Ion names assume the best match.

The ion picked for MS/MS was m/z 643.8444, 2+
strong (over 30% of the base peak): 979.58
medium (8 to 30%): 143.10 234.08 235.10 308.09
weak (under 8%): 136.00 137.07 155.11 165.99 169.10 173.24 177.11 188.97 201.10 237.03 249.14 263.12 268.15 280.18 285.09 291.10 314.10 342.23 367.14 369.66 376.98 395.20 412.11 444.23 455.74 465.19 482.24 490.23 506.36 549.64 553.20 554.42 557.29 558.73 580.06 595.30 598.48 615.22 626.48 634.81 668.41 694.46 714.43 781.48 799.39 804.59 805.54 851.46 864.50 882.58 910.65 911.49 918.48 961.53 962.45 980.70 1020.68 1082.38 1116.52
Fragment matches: Y immonium 136.00 | a1+ 143.10 | a2+ 280.18 | b2+ 308.09 | y9++ 490.23 | y10++ 558.73 | parent-H2O++ 634.81 | y7+ 781.48 | y8+ 882.58 | y9-H2O+ 961.53 | y9+ 979.58 | y9+ iso1 980.70 | y10+ 1116.52
Leading candidate: (+57.02)-IHPTSVISGYR
Estimated confidence: 0.85
PTMs: carbamidomethylation on the N-terminus; Formula: C57H91N17O17; Protein's organism: Homo sapiens; Order not shown by the fragments: S5-R11

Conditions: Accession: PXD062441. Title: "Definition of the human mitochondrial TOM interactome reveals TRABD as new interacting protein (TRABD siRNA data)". The sample was prepared from Homo sapiens. The sample: strain: HEK293 Flp-In T-REx; material: whole cell lysate; medium: SILAC DMEM high glucose with 10% dialyzed FBS; time: 72 h after siRNA transfection; silac mix: TRABD siRNA versus non-targeting siRNA. Digested with trypsin. Mass spectrometer: Orbitrap Ascend. Fragmentation method: HCD. Fragment tolerance: 0.5 m/z.